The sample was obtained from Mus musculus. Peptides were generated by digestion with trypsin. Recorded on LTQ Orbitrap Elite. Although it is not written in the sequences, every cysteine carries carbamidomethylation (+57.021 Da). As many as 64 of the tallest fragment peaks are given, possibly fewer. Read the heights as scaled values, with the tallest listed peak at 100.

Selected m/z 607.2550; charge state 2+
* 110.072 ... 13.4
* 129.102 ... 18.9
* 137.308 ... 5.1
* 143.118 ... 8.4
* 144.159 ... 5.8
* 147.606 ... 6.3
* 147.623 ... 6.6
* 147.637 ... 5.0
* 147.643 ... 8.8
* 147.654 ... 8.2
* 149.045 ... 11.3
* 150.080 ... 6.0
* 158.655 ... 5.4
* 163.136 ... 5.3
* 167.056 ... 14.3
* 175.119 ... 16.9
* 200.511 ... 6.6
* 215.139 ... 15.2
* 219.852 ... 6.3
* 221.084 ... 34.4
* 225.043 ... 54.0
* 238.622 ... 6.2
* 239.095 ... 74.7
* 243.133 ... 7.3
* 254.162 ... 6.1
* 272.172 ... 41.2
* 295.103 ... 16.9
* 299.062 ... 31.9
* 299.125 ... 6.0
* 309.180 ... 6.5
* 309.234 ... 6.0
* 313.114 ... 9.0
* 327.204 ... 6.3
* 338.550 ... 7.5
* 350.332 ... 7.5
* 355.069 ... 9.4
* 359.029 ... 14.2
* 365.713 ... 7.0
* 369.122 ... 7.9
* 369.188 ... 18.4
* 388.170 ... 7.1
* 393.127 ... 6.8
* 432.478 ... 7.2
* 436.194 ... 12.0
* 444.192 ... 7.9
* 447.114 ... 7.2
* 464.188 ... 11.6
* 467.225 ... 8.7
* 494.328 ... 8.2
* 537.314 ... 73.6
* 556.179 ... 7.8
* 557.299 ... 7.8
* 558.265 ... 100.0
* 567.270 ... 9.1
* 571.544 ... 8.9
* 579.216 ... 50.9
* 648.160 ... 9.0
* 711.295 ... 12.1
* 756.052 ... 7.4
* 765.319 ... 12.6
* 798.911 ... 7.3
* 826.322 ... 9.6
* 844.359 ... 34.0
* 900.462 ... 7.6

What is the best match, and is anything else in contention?
  [Gln->pyro-Glu]-QQSHDPVS[Phospho]PR | 99%

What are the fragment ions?
110.072 (H immonium), 175.119 (y1), 254.162 (y2-H2O), 272.172 (y2), 388.170 (b7++), 436.194 (a4), 444.192 (y7++), 464.188 (b4), 537.314 (y5-H3PO4), 558.265 (p-H3PO4++), 579.216 (b5), 844.359 (b8-H3PO4)

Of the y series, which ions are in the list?
y1, y2 and y7.

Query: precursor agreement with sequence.
The computed m/z is 607.2535; the error is therefore +2.5 ppm.

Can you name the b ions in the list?
b4, b5 and b7.